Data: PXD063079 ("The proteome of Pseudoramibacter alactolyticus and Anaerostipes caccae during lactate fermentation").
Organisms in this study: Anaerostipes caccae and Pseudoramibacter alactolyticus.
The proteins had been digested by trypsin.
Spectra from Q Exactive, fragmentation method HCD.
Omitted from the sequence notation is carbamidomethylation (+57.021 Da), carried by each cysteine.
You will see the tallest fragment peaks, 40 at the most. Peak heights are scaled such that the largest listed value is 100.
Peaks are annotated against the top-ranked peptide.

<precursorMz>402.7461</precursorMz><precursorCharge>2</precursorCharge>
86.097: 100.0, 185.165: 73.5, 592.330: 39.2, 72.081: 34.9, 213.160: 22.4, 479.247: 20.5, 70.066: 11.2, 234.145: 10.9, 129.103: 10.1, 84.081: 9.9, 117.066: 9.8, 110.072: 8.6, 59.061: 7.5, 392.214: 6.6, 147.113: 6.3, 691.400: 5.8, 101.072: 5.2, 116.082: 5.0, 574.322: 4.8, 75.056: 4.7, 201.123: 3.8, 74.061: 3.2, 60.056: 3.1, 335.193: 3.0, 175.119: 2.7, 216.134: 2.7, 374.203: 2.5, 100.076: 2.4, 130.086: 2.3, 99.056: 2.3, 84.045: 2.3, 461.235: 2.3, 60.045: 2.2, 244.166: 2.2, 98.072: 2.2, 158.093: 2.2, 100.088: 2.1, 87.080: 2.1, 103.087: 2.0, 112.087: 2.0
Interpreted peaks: y1 at 147.11, y2 at 234.15, y3 at 335.19, y4 at 392.21, y5 at 479.25, y6 at 592.33, y7 at 691.40, b2 at 213.16, y1-H2O at 129.10, y1-NH3 at 130.09, y2-H2O at 216.13, y4-H2O at 374.20, y5-H2O at 461.24, y6-H2O at 574.32, a2 at 185.17, int IS at 201.12, imm(S) at 60.05, imm(V) at 72.08, imm(T) at 74.06, imm(K-NH3) at 84.08, imm(L/I) at 86.10
Top candidate: LVISGTSK 0.99
PTMs: none
Elemental formula: C35H65N9O12
Backbone bonds with an ion: 7 of 7
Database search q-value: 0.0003
Source protein: Bacterial pre-peptidase domain protein (ANACAC_00641, B0MAR5)
Position in protein: 286-293
Species: Anaerostipes caccae
Observed mass: 803.478 Da
Order taken from the database: none